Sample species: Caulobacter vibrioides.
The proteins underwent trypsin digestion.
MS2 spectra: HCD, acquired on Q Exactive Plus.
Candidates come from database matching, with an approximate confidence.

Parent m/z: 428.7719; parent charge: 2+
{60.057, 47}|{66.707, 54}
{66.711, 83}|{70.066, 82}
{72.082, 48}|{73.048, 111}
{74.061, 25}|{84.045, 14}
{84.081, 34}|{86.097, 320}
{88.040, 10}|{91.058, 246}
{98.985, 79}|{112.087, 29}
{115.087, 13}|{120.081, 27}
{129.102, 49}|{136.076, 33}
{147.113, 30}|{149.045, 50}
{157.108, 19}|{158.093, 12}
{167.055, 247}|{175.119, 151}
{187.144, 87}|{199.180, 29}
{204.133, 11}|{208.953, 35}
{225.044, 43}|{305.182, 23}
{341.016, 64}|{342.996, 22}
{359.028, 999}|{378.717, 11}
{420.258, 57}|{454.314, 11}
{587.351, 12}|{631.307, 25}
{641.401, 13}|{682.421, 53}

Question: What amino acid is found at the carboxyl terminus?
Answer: Arginine (R)

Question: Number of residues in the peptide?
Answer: Peptide length = 7 residues.

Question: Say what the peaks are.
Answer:
175.12  y1
587.35  y5
454.31  b4
682.42  b6
157.11  y1-H2O
158.09  y1-NH3
420.26  precursor-NH3^2
86.10  imm L/I
88.04  imm D
112.09  imm R-NH3

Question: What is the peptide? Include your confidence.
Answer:
  RLAILDR [very likely, 85%]

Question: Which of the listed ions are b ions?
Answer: b4 and b6.

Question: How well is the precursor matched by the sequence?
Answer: The calculated m/z comes out at 428.7718, for an error of +0.2 ppm.